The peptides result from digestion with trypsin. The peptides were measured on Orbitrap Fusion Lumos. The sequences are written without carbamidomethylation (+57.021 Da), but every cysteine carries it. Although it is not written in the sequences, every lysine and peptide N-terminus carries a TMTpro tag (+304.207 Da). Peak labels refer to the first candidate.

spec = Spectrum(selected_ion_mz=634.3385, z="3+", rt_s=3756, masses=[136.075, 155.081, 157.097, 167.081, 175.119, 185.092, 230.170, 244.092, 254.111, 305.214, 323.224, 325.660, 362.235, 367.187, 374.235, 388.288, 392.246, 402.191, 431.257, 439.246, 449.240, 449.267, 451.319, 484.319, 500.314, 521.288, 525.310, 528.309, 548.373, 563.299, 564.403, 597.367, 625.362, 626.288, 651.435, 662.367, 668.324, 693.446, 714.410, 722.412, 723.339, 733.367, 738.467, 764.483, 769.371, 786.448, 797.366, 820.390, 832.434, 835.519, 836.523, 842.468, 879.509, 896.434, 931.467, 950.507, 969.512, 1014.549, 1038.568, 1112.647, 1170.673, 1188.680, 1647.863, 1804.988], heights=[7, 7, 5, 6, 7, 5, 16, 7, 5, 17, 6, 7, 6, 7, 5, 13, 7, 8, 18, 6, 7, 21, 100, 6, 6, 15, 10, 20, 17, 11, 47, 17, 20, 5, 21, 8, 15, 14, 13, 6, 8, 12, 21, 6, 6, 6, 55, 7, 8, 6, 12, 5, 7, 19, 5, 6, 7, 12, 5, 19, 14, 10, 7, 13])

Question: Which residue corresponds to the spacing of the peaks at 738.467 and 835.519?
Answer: The two peaks differ by 97.052; this matches proline (P), residue mass 97.053.

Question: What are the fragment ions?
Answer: y1 +K 451.32, y2 +L 564.40, y3 +S 651.44, y4 +S 738.47, y5 +P 835.52, b1 +G 362.24, b2 +S 449.27, b5 +PPA 714.41, b7 +AG 842.47, b2-H2O 431.26, b3-H2O 528.31, b4-H2O 625.36, tag ion 305.21

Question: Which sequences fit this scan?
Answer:
* GSPPAAGGS(ph)PSSLK (prob. 0.98)

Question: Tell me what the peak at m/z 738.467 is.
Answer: m/z 738.467 corresponds to y4, i.e. the last 4 residues (SSLK), charge 1+.

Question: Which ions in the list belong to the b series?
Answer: b1, b2, b5 and b7.